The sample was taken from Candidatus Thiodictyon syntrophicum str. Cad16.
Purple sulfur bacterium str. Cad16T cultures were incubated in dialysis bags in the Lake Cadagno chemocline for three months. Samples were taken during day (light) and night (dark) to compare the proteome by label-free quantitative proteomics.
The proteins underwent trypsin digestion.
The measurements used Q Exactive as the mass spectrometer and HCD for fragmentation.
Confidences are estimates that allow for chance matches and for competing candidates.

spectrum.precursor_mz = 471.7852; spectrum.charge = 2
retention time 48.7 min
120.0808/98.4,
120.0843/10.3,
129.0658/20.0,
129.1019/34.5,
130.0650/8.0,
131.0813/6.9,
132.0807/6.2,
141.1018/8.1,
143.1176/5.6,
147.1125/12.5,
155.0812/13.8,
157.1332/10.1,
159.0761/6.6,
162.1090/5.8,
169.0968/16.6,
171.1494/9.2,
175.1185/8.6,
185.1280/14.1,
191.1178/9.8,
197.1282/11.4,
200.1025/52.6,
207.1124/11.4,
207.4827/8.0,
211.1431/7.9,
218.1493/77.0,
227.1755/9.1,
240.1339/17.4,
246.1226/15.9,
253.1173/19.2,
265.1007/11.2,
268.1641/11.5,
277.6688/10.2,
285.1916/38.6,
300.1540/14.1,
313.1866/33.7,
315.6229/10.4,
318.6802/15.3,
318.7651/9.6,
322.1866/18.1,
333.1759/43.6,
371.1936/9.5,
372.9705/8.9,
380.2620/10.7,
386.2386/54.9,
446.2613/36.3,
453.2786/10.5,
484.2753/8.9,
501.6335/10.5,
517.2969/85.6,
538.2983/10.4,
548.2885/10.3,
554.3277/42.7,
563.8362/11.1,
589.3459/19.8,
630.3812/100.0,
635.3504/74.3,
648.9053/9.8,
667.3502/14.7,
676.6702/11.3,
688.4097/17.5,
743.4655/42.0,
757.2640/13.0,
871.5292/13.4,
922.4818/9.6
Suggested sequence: AGALLALDAK
Confidence in the match: 99%
Alternatives: -
Chemical formula: C42H75N11O13
Precursor mass error: +1.3 ppm
Intensity explained: 44%
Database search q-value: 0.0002
Protein: Succinate--CoA ligase [ADP-forming] subunit beta (sucC, A0A2K8U246)
Location: 206-215
Taxon: Candidatus Thiodictyon
What each peak is:
120.0808/98.4 = n/a,
120.0843/10.3 = n/a,
129.0658/20.0 = b(2),
129.1019/34.5 = y(1)-H2O,
130.0650/8.0 = n/a,
131.0813/6.9 = n/a,
132.0807/6.2 = n/a,
141.1018/8.1 = n/a,
143.1176/5.6 = n/a,
147.1125/12.5 = y(1),
155.0812/13.8 = n/a,
157.1332/10.1 = n/a,
159.0761/6.6 = n/a,
162.1090/5.8 = n/a,
169.0968/16.6 = n/a,
171.1494/9.2 = n/a,
175.1185/8.6 = n/a,
185.1280/14.1 = n/a,
191.1178/9.8 = n/a,
197.1282/11.4 = n/a,
200.1025/52.6 = b(3),
207.1124/11.4 = n/a,
207.4827/8.0 = n/a,
211.1431/7.9 = n/a,
218.1493/77.0 = y(2),
227.1755/9.1 = n/a,
240.1339/17.4 = n/a,
246.1226/15.9 = n/a,
253.1173/19.2 = n/a,
265.1007/11.2 = n/a,
268.1641/11.5 = n/a,
277.6688/10.2 = n/a,
285.1916/38.6 = a(4),
300.1540/14.1 = internal ALD,
313.1866/33.7 = b(4),
315.6229/10.4 = n/a,
318.6802/15.3 = n/a,
318.7651/9.6 = n/a,
322.1866/18.1 = n/a,
333.1759/43.6 = y(3),
371.1936/9.5 = internal ALDA,
372.9705/8.9 = n/a,
380.2620/10.7 = n/a,
386.2386/54.9 = n/a,
446.2613/36.3 = y(4),
453.2786/10.5 = n/a,
484.2753/8.9 = n/a,
501.6335/10.5 = n/a,
517.2969/85.6 = y(5),
538.2983/10.4 = n/a,
548.2885/10.3 = n/a,
554.3277/42.7 = n/a,
563.8362/11.1 = n/a,
589.3459/19.8 = n/a,
630.3812/100.0 = y(6),
635.3504/74.3 = n/a,
648.9053/9.8 = n/a,
667.3502/14.7 = n/a,
676.6702/11.3 = n/a,
688.4097/17.5 = n/a,
743.4655/42.0 = y(7),
757.2640/13.0 = n/a,
871.5292/13.4 = y(9),
922.4818/9.6 = n/a